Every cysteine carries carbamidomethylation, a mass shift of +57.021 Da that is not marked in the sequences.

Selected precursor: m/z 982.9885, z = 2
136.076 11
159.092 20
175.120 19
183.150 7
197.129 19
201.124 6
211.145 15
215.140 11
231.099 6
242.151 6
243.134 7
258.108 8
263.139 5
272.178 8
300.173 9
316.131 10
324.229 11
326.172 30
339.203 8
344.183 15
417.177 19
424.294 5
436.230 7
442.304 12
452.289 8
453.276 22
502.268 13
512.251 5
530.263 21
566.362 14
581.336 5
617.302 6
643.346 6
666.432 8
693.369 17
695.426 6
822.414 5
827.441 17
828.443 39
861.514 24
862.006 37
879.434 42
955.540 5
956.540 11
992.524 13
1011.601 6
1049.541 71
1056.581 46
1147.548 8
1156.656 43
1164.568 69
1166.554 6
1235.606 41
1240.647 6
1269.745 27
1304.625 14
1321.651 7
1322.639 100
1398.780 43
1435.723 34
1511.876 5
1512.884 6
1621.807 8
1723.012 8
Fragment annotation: y1+ at 175.120 | y3+ at 436.230 | y6+ at 693.369 | y7+ at 822.414 | y8+ at 879.434 | y9+ at 992.524 | y10+ at 1049.541 | y11+ at 1164.568 | y12+ at 1235.606 | y13+ at 1322.639 | y14+ at 1435.723 | y15+ at 1621.807 | b2+ at 215.140 | b3+ at 344.183 | b4+ at 530.263 | b5+ at 643.346 | y11-NH3+ at 1147.548 | y13-H2O+ at 1304.625 | b2-H2O+ at 197.129 | b3-H2O+ at 326.172 | b4-H2O+ at 512.251 | a4+ at 502.268 | LS internal at 201.124 | TE internal at 231.099 | WL-CO internal at 272.178 | WL internal at 300.173 | EW internal at 316.131 | TEW internal at 417.177 | immonium W at 159.092
Likeliest peptide: ITEWLSAN[Deamidated]GIGEGTVNFR
Estimated confidence: 99%
Formula: C87H133N23O29 | Calculated monoisotopic mass: 1963.9640 Da | Precursor mass error: -0.8 ppm | Observed mass: 1963.962 Da | Order taken from the database: I1-T2, G13-V15, N16-F17

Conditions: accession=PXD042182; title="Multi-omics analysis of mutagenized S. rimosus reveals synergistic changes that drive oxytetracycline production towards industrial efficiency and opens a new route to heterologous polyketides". The sample is from Streptomyces rimosus subsp. rimosus. Experimental condition: material: cells. Peptides were produced with trypsin as the protease. The instrument used was Q Exactive HF. Multiply charged fragments may be listed at their singly charged m/z, since the data were charge-deconvoluted.